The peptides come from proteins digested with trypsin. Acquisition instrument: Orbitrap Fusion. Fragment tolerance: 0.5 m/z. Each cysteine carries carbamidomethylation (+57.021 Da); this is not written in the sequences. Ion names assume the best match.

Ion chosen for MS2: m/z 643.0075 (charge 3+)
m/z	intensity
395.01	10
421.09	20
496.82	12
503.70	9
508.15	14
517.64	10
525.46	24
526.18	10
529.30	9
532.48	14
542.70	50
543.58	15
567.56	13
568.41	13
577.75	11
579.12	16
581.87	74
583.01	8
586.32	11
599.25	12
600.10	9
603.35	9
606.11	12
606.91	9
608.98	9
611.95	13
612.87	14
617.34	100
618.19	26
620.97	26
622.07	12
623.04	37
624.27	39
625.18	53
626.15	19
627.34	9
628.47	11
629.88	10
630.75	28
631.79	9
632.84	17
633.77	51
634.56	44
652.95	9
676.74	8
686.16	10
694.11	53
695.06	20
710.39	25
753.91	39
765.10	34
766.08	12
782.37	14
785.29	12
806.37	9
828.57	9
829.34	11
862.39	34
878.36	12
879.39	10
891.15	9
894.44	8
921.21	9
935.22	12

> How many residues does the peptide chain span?
Number of residues: 19.

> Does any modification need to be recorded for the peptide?
No.

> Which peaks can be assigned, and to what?
421.09: y(4)
508.15: y(5)
623.04: y(6)
694.11: y(7)
765.10: y(8)
878.36: y(9)
935.22: y(10)
517.64: y(11)²⁺
624.27: y(13)²⁺
496.82: b(9)²⁺
525.46: b(10)²⁺
581.87: b(11)²⁺
617.34: b(12)²⁺
652.95: b(13)²⁺
710.39: b(14)²⁺
753.91: b(15)²⁺
782.37: b(16)²⁺
862.39: b(17)²⁺
695.06: y(7) M+1
766.08: y(8) M+1

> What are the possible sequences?
AVEQRPVIVGLAADSGCGK (firm)

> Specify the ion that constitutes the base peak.
What appears at m/z 617.34 is b(12)²⁺, namely the first 12 residues (AVEQRPVIVGLA), charge 2+.

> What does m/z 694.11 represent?
The peak at m/z 694.11 is the ion y(7), which here means the last 7 residues (ADSGCGK), charge 1+.

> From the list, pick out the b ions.
b9, b10, b11, b12, b13, b14, b15, b16 and b17.

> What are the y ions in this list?
y4, y5, y6, y7, y8, y9, y10, y11 and y13.